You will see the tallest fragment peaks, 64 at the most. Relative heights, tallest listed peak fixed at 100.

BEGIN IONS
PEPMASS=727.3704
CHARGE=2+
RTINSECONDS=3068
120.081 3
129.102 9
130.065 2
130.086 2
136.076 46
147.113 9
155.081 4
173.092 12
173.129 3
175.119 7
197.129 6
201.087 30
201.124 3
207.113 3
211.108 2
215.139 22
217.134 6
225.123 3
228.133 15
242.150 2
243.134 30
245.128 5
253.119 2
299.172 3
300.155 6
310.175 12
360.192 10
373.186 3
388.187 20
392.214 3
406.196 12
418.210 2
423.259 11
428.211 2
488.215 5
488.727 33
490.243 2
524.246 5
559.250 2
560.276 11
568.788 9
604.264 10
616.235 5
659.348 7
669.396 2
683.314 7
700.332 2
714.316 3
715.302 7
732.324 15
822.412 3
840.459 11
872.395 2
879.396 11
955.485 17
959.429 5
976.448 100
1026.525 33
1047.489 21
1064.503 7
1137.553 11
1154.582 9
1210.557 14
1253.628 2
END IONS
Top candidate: AEVQADGNFVIYK (very high, 99%)
Modified residues: none | Error: +0.9 ppm | Matched intensity: 35% | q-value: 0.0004 | Measured neutral mass: 1452.726 Da
Marked peaks: y1 = 147.113 | y2 = 310.175 | y3 = 423.259 | y5 = 669.396 | y7 = 840.459 | y8 = 955.485 | y9 = 1026.525 | y10 = 1154.582 | b2 = 201.087 | b3 = 300.155 | b4 = 428.211 | y1-H2O = 129.102 | y1-NH3 = 130.086 | y10-NH3 = 1137.553 | y10-H2O^2 = 568.788 | a2 = 173.092 | int VQA = 299.172 | int GNFV = 418.210 | imm F = 120.081 | imm Y = 136.076
Probably mixed in: ELYAPFQDNAER (2+, m/z 726.84): y1 = 175.119 | b2 = 243.134 | b3 = 406.196 | y5 = 604.264 | y6 = 732.324 | y7 = 879.396 | y8 = 976.448 | y9 = 1047.489

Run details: Protein cleavage by trypsin. The peptide ions were fragmented by HCD; the mass spectrometer was Q Exactive.